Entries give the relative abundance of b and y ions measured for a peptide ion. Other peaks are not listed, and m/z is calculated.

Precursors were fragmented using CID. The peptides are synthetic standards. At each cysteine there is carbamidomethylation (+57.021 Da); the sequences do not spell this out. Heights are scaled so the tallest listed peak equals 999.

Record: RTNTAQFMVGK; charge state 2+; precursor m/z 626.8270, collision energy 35
[1049.520:999] [b9]
[950.451:819] [b8]
[819.411:571] [b7]
[672.342:448] [b6]
[1106.541:321] [b10]
[303.203:292] [y3]
[204.134:281] [y2]
[581.312:191] [y5]
[410.209:179] [b7++]
[434.243:167] [y4]
[544.284:126] [b5]
[475.729:66] [b8++]
[473.247:46] [b4]
[780.407:40] [y7]
[709.370:38] [y6]
[1096.546:38] [y10]
[525.263:36] [b9++]
[336.675:35] [b6++]
[881.455:29] [y8]
[372.199:28] [b3]
[498.253:24] [y9++]
[553.774:18] [b10++]
[272.646:17] [b5++]
[355.189:15] [y6++]
[995.498:14] [y9]
[258.156:10] [b2]
[441.231:5] [y8++]
[291.159:4] [y5++]

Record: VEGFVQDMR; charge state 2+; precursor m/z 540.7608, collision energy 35
[532.277:999] [b5]
[852.403:745] [y7]
[648.313:320] [y5]
[549.245:268] [y4]
[229.118:186] [b2]
[426.705:125] [y7++]
[433.208:117] [b4]
[491.227:113] [y8++]
[421.186:113] [y3]
[286.140:82] [b3]
[175.119:68] [y1]
[795.382:67] [y6]
[906.403:57] [b8]
[306.159:48] [y2]
[660.335:48] [b6]
[775.362:44] [b7]
[324.660:41] [y5++]
[981.446:23] [y8]
[398.195:21] [y6++]
[275.126:17] [y4++]

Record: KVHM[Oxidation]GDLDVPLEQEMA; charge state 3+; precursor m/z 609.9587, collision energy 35
[804.390:999] [b14++]
[869.911:307] [b15++]
[506.250:193] [b9++]
[817.376:78] [y7]
[675.840:71] [b12++]
[739.869:49] [b13++]
[456.716:29] [b8++]
[478.197:18] [y4]
[221.095:18] [y2]
[850.387:17] [y15++]
[554.776:12] [b10++]
[720.323:11] [y6]
[350.138:10] [y3]
[1011.493:9] [b9]
[800.853:9] [y14++]
[569.286:8] [b5]
[797.397:6] [b7]
[684.313:5] [b6]
[916.444:5] [y8]
[512.265:5] [b4]
[912.424:4] [b8]
[285.147:4] [b5++]
[399.202:4] [b7++]
[365.230:2] [b3]
[1031.471:2] [y9]
[228.171:1] [b2]
[1144.555:1] [y10]
[183.118:1] [b3++]
[1221.630:1] [b11]

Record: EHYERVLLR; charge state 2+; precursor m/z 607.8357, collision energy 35
[543.314:999] [y8++]
[1040.552:126] [b8]
[656.457:80] [y5]
[500.355:56] [y4]
[559.215:41] [b4]
[474.785:41] [y7++]
[267.109:34] [b2]
[401.287:29] [y3]
[430.172:26] [b3]
[927.468:26] [b7]
[175.119:25] [y1]
[328.732:20] [y5++]
[715.316:16] [b5]
[520.780:16] [b8++]
[288.203:14] [y2]
[948.562:11] [y7]
[814.384:10] [b6]
[464.238:10] [b7++]
[785.499:8] [y6]
[393.253:5] [y6++]
[407.696:4] [b6++]
[358.162:1] [b5++]
[1085.621:1] [y8]

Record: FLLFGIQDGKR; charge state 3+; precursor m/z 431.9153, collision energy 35
[517.293:999] [y9++]
[261.160:196] [b2]
[460.751:184] [y8++]
[387.217:136] [y7++]
[374.244:48] [b3]
[573.835:41] [y10++]
[521.312:17] [b4]
[175.119:10] [y1]
[360.235:9] [y3]
[358.706:9] [y6++]
[302.164:8] [y5++]
[603.321:8] [y5]
[303.214:7] [y2]
[475.262:6] [y4]
[578.334:4] [b5]
[560.313:3] [b10++]
[691.418:3] [b6]
[716.405:3] [y6]
[180.621:2] [y3++]
[773.426:2] [y7]
[934.503:1] [b8]
[238.135:1] [y4++]
[991.525:1] [b9]
[819.476:1] [b7]
[1146.663:1] [y10]
[920.495:1] [y8]

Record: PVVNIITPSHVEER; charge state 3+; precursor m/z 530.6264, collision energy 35
[697.375:999] [y12++]
[427.212:499] [y7++]
[647.841:312] [y11++]
[853.416:277] [y7]
[477.736:187] [y8++]
[523.324:170] [b5]
[197.128:168] [b2]
[590.820:146] [y10++]
[304.162:136] [y2]
[954.464:134] [y8]
[643.859:98] [b12++]
[410.240:85] [b4]
[296.197:85] [b3]
[335.169:85] [y5++]
[746.910:78] [y13++]
[737.456:71] [b7]
[636.408:65] [b6]
[433.204:60] [y3]
[1067.548:51] [y9]
[175.119:40] [y1]
[669.331:37] [y5]
[756.363:36] [y6]
[378.685:31] [y6++]
[579.338:29] [b11++]
[708.380:25] [b13++]
[534.278:19] [y9++]
[921.540:14] [b9]
[834.508:9] [b8]
[217.106:3] [y3++]
[1180.632:2] [y10]
[532.273:1] [y4]
[1058.599:1] [b10]

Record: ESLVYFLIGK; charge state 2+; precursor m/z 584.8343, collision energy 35
[740.434:999] [y6]
[577.371:404] [y5]
[430.302:152] [y4]
[839.503:139] [y7]
[317.218:90] [y3]
[204.134:88] [y2]
[429.234:57] [b4]
[952.587:44] [y8]
[330.166:36] [b3]
[476.797:28] [y8++]
[965.534:28] [b8]
[852.450:19] [b7]
[739.366:13] [b6]
[217.082:11] [b2]
[420.255:8] [y7++]
[592.298:5] [b5]
[1022.556:5] [b9]
[520.313:2] [y9++]
[1039.619:2] [y9]
[370.721:2] [y6++]

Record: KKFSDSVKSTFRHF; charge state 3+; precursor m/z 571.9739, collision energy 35
[793.410:999] [y13++]
[729.362:652] [y12++]
[794.394:387] [y6]
[554.799:248] [y9++]
[554.803:248] [b10++]
[792.425:138] [b7]
[606.315:113] [y4]
[606.325:113] [b5]
[774.918:106] [b13++]
[511.283:102] [y8++]
[460.764:95] [b8++]
[707.362:91] [y5]
[706.388:90] [b12++]
[461.748:79] [y7++]
[655.828:60] [y11++]
[397.701:59] [y6++]
[166.086:45] [y1]
[504.280:44] [b9++]
[922.489:34] [y7]
[459.246:31] [y3]
[491.298:29] [b4]
[303.145:22] [y2]
[920.520:22] [b8]
[404.266:21] [b3]
[612.312:17] [y10++]
[257.197:16] [b2]
[693.357:16] [b6]
[1108.590:12] [y9]
[1108.600:12] [b10]
[628.338:10] [b11++]
[354.185:7] [y5++]
[396.716:6] [b7++]
[347.182:4] [b6++]
[246.152:3] [b4++]
[1021.558:3] [y8]
[230.127:2] [y3++]
[1310.649:1] [y11]
[1223.617:1] [y10]
[1007.552:1] [b9]
[1255.668:1] [b11]
[1457.717:1] [y12]
[1411.769:1] [b12]

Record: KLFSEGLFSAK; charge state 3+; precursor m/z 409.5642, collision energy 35
[452.250:999] [y4]
[493.253:789] [y9++]
[389.255:383] [b3]
[226.629:253] [y4++]
[662.351:233] [b6]
[305.182:225] [y3]
[311.682:197] [y6++]
[622.356:162] [y6]
[605.329:130] [b5]
[331.679:123] [b6++]
[283.171:116] [y5++]
[775.435:66] [b7]
[476.287:62] [b4]
[303.168:61] [b5++]
[147.113:50] [y1]
[218.150:50] [y2]
[376.203:44] [y7++]
[419.719:44] [y8++]
[242.186:41] [b2]
[195.131:11] [b3++]
[751.398:8] [y7]
[549.795:8] [y10++]
[153.095:4] [y3++]
[838.430:2] [y8]
[985.499:1] [y9]

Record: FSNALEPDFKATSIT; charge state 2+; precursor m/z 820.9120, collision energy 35
[979.509:999] [y9]
[761.383:417] [b14++]
[662.314:396] [b6]
[1108.552:302] [y10]
[747.378:192] [y14++]
[704.841:135] [b13++]
[533.272:125] [b5]
[1221.636:119] [y11]
[1321.642:85] [b12]
[1408.674:63] [b13]
[420.188:58] [b4]
[767.430:58] [y7]
[1220.595:47] [b11]
[620.361:46] [y6]
[1021.463:34] [b9]
[661.325:28] [b12++]
[1149.557:24] [b10]
[874.394:21] [b8]
[703.862:20] [y13++]
[1292.673:17] [y12]
[421.229:12] [y4]
[349.151:11] [b3]
[882.457:10] [y8]
[492.266:8] [y5]
[759.367:7] [b7]
[490.258:7] [y9++]
[575.282:6] [b10++]
[320.182:5] [y3]
[554.780:4] [y10++]
[384.219:3] [y7++]
[1521.758:3] [b14]
[611.322:3] [y11++]
[1406.716:3] [y13]
[235.108:2] [b2]
[233.150:2] [y2]

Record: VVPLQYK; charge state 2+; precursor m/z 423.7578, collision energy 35
[648.372:999] [y5]
[324.689:648] [y5++]
[199.144:297] [b2]
[147.113:5] [y1]
[551.319:4] [y4]
[374.224:2] [y6++]
[310.176:2] [y2]
[700.403:1] [b6]
[296.197:1] [b3]
[537.340:1] [b5]
[438.235:1] [y3]
[747.440:1] [y6]
[409.281:1] [b4]

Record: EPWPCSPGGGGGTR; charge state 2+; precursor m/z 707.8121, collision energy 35
[501.725:999] [y11++]
[594.764:397] [y12++]
[658.327:385] [y8]
[1002.442:244] [y11]
[745.359:212] [y9]
[643.291:63] [y13++]
[561.274:52] [y7]
[905.389:44] [y10]
[504.252:36] [y6]
[447.231:33] [y5]
[390.210:21] [y4]
[1188.521:20] [y12]
[1139.458:19] [b12]
[413.182:19] [b3]
[276.167:17] [y2]
[670.265:14] [b5]
[333.188:12] [y3]
[510.235:10] [b4]
[453.198:9] [y10++]
[911.372:7] [b8]
[1082.436:7] [b11]
[329.667:7] [y8++]
[373.183:7] [y9++]
[1240.505:6] [b13]
[1025.415:4] [b10]
[281.141:3] [y7++]
[757.297:3] [b6]
[968.393:2] [b9]
[1285.574:1] [y13]
[227.103:1] [b2]
[854.350:1] [b7]